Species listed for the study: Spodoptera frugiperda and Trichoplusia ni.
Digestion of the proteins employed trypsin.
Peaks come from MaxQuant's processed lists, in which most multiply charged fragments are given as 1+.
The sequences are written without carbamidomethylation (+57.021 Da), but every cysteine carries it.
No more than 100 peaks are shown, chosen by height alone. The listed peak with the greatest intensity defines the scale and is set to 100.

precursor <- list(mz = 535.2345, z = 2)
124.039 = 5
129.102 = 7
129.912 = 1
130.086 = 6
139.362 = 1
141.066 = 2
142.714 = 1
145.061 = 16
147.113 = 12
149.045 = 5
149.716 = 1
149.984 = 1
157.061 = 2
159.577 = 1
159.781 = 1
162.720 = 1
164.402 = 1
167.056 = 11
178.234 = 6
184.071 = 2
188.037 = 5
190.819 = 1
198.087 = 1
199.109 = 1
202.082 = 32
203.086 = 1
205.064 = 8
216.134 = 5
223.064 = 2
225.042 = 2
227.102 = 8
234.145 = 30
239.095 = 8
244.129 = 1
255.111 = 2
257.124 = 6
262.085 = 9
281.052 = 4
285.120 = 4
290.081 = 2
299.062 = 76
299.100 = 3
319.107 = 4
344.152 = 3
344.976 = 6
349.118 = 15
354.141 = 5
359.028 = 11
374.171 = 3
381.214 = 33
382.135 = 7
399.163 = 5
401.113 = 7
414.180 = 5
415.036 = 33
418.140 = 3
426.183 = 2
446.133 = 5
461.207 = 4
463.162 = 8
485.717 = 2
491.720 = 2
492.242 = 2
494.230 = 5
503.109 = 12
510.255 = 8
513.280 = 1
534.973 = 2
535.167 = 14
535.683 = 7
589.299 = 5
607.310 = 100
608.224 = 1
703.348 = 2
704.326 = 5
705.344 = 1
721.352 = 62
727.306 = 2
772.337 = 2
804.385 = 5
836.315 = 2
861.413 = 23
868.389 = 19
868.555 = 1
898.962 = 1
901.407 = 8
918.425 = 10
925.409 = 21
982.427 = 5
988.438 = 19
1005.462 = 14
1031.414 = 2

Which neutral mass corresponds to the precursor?
Taking the proton mass 1.00728 off the m/z and then multiplying by 2 gives 1068.454 Da.

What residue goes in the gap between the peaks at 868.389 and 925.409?
The two peaks differ by 57.020; this matches glycine (G), residue mass 57.021.

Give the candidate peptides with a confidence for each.
SGGM(+15.99)NPEFSK, 99%

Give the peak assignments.
ion	m/z
y1-H2O	129.102
y1-NH3	130.086
b2	145.061
y1	147.113
b3-H2O	184.071
int PE-CO	199.109
b3	202.082
b3 isotope	203.086
int GM(+15.99)	205.064
y2-H2O	216.134
int PE	227.102
y2	234.145
int M(+15.99)N	262.085
b4-CH4SO	285.120
int GM(+15.99)N	319.107
b4	349.118
int PEF	374.171
y3	381.214
b5-CH4SO	399.163
y7-NH3++	426.183
b5-NH3	446.133
int PEFS	461.207
b5	463.162
y9++	491.720
y4-H2O	492.242
y4	510.255
y5-H2O	589.299
y5	607.310
y6-H2O	703.348
y6-NH3	704.326
y6	721.352
y7-CH4SO	804.385
y8-CH4SO	861.413
y7	868.389
y8	925.409
y9	982.427

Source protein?
Protein seele isoform X1 (LOC113504346, A0A7E5WQI5, Trichoplusia ni), residues 112 to 121.

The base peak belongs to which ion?
It is y5 at m/z 607.310: the last 5 residues (PEFSK), charge 1+.

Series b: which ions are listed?
b2, b3, b4 and b5.